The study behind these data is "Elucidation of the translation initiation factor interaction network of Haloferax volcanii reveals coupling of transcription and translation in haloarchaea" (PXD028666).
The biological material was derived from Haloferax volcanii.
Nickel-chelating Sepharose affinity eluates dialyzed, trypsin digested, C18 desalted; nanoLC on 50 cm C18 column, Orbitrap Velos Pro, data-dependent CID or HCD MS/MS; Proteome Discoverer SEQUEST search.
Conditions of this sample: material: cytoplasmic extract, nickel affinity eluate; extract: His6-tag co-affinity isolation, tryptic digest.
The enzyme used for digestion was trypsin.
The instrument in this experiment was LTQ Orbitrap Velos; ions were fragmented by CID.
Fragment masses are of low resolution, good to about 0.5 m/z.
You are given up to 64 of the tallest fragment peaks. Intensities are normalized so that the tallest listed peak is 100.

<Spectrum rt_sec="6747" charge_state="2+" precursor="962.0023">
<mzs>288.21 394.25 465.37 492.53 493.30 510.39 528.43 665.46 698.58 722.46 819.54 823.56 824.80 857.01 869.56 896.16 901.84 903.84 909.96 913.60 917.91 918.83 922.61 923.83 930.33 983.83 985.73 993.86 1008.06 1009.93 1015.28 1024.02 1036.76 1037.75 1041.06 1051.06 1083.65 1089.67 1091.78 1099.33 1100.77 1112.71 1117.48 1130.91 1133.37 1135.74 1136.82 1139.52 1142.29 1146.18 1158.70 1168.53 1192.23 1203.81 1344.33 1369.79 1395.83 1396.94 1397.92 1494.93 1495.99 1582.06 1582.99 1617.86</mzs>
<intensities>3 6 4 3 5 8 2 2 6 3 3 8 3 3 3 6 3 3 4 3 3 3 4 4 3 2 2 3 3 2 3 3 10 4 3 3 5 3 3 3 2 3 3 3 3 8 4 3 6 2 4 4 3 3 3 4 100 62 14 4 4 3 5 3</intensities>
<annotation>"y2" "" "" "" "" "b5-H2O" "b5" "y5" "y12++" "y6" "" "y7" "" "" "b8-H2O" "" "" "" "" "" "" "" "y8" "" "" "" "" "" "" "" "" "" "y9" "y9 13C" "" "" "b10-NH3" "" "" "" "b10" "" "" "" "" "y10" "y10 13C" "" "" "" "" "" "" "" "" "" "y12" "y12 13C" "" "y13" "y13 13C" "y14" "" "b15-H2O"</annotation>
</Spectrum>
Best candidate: QNVSVPYVNVTGYVDLR
Estimated confidence: 0.99
Alternative assignments: n/a
Molecular formula: C86H135N23O27 | Calculated monoisotopic mass: 1921.9898 Da | Error: +0.1 ppm | Explained intensity: 62% | Cleavages seen: 10 of 16 | Protein match: Translation initiation factor 2 subunit alpha (eif2a, A0A558G7Y3) | Observed mass: 1921.990 Da | Order not fixed by the main ion series: Q1-V3, P6-Y7, Y13-D15, L16-R17